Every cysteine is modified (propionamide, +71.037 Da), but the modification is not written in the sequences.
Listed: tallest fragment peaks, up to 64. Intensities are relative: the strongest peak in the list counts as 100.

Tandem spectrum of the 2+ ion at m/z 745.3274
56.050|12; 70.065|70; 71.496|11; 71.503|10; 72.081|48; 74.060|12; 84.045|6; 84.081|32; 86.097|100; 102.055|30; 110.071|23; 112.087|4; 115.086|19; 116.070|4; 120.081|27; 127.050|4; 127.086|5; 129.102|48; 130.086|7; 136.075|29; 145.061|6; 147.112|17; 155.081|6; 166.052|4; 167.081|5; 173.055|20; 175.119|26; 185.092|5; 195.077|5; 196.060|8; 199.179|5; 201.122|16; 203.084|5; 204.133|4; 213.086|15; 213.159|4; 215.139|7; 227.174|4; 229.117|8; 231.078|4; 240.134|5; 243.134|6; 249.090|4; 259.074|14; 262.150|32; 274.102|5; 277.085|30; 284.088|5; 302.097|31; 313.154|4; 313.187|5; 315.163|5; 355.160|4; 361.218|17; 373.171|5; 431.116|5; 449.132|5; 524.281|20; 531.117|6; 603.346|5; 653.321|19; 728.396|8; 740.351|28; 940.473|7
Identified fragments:
175.119,y1 +R
262.150,y2 +S
361.218,y3 +V
524.281,y4 +Y
653.321,y5 +E
740.351,y6 +S
940.473,y8 +SL
173.055,b2 +GD
302.097,b3 +E
449.132,b4 +M[+15.9949]
284.088,b3-H2O
431.116,b4-H2O
145.061,a2
274.102,a3
201.122,internal SL
231.078,internal M[+15.9949]T-H2O
249.090,internal M[+15.9949]T
259.074,internal EM[+15.9949]-H2O
277.085,internal EM[+15.9949]
72.081,immonium V
74.060,immonium T
84.045,immonium E-H2O
86.097,immonium L/I
102.055,immonium E
112.087,immonium R-NH3
136.075,immonium Y
Peptide call: GDEM[+15.9949]TSLSEYVSR
How sure: secure, 99%
Calculated monoisotopic mass: 1488.6402 Da; Precursor error: +0.0 ppm; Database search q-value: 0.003; From protein: Heat shock protein HSP 90-beta (HSP90AB1, P08238); Protein positions: 463-475; Cleavage: one end was not made by the enzyme; Order not shown by the fragments: G1-D2, S6-L7

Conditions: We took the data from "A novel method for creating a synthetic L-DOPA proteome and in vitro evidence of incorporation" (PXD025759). Species: Homo sapiens. Experimental condition: strain: SH-SY5Y; material: cell lysate tryptic digest (pooled, untreated cells); treatment: tyrosinase conversion; dose: tyrosinase:peptide 1:1. Protease for the digest: trypsin. The peptides were measured on Q Exactive.